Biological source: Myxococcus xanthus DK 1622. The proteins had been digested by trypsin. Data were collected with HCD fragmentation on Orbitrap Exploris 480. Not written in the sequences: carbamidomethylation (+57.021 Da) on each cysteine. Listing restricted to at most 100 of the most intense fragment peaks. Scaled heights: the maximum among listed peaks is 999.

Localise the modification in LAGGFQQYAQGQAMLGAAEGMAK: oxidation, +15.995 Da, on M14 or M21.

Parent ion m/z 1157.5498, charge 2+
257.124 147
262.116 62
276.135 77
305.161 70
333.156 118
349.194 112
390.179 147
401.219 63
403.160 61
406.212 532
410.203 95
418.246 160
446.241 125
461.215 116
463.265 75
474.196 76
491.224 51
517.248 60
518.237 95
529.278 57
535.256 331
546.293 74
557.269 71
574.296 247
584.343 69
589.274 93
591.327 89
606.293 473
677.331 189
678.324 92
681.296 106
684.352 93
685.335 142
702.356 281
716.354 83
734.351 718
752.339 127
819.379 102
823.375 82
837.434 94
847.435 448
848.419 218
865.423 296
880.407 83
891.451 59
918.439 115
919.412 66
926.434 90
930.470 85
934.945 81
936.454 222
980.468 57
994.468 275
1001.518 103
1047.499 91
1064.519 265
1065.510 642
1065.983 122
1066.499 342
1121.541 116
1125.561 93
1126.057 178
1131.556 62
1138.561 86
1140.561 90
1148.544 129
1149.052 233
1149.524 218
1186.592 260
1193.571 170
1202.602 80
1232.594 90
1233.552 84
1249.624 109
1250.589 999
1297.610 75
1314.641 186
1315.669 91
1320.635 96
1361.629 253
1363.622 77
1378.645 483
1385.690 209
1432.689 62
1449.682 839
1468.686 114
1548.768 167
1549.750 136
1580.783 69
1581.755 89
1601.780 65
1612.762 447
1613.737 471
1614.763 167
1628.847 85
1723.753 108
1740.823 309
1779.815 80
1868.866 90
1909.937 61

Modified at M14: LAGGFQQYAQGQAM[Oxidation]LGAAEGMAK. The fragment evidence, y4 at 406.212, y6 at 606.293 and y8 at 734.351, agrees with M14 but not with M21.

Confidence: 99%
Ion assignments:
1250.589	y13
1449.682	y15
734.351	y8
1065.510	y11
406.212	y4
1378.645	y14
606.293	y6
847.435	y9
1612.762	y16
535.256	y5
1740.823	y17
865.423	b8
702.356	b7
994.468	y10
1064.519	b10
1186.592	y13-64
1361.629	y14-17
574.296	b6
1149.052	parent-17^2
936.454	b9
1385.690	y15-64
677.331	y7
1126.057	parent-64^2 M+1
1193.571	y12
418.246	a5
390.179	internal GGFQ
257.124	internal QQ
685.335	b7-17
1148.544	parent-18^2
446.241	b5
333.156	internal GFQ
461.215	internal GFQQ
1121.541	b11
918.439	b9-18
349.194	y3
1320.635	b13
518.237	y5-17
684.352	b7-18
589.274	y6-17
1125.561	parent-64^2
1047.499	b10-17
926.434	y18-17^2
1868.866	y18
930.470	y10-64
1233.552	y13-17
934.945	y18^2
276.135	internal FQ
557.269	b6-17
517.248	y5-18
491.224	internal QQYA